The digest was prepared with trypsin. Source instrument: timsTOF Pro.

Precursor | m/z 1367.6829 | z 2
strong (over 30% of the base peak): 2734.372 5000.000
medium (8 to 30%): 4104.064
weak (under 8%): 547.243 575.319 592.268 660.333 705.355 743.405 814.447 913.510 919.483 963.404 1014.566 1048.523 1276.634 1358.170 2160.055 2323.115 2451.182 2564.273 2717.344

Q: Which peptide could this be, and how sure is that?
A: VAIQYPAAVTAC(cam)NVDLETLITDSNR - 0.99

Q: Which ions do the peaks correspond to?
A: 2734.372 (parent), 2160.055 (y20), 592.268 (y5), 2323.115 (y21), 575.319 (b5), 913.510 (b9), 814.447 (b8), 705.355 (y6), 2564.273 (y23), 2451.182 (y22), 743.405 (b7), 919.483 (y8), 1014.566 (b10), 1048.523 (y9), 1276.634 (y11)

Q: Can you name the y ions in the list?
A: y5, y6, y8, y9, y11, y20, y21, y22 and y23.

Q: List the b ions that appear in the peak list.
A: b5, b7, b8, b9 and b10.

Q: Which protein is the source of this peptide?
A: Coatomer subunit gamma (EDS130_LOCUS15192, A0A814HAJ5, Adineta ricciae), residues 320 to 344; the same sequence is also encoded elsewhere (other genes: 11).

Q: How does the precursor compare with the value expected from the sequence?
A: Using the theoretical m/z of 1367.6894, one obtains an error of -4.8 ppm.